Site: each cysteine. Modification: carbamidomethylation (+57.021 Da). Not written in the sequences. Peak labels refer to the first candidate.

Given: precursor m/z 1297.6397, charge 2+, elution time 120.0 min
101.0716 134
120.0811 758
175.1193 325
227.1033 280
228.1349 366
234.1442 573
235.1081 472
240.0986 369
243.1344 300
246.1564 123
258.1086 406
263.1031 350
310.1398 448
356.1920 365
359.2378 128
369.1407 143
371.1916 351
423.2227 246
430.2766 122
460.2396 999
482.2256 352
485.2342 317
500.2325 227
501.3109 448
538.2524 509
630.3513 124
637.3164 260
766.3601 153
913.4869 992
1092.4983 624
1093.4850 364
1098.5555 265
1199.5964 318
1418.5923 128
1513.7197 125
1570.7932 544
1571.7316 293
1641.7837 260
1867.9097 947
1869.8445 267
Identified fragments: 175.1193 y1; 246.1564 y2; 359.2378 y3; 430.2766 y4; 501.3109 y5; 630.3513 y6; 913.4869 y8; 1098.5555 y10; 1199.5964 y11; 1570.7932 y14; 1641.7837 y15; 1867.9097 y17; 228.1349 b2; 356.1920 b3; 485.2342 b4; 240.0986 int. EAG-H2O; 258.1086 int. EAG; 371.1916 int. QEL; 500.2325 int. QELE; 101.0716 imm Q
Proposed sequence: VQQELEPEAGWQTGQPWEAALAR
Est. probability: 99%
PTMs: none
Elemental formula: C115H172N32O37
Error: +3.4 ppm
Precursor neutral mass: 2593.265 Da

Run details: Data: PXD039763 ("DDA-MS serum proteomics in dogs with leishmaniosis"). Sample: Canis lupus familiaris. Sample details: material: serum; extract: SCX elution 100 mM NH4HCO3. The proteins underwent trypsin digestion. Measurements were performed with Q Exactive as the instrument.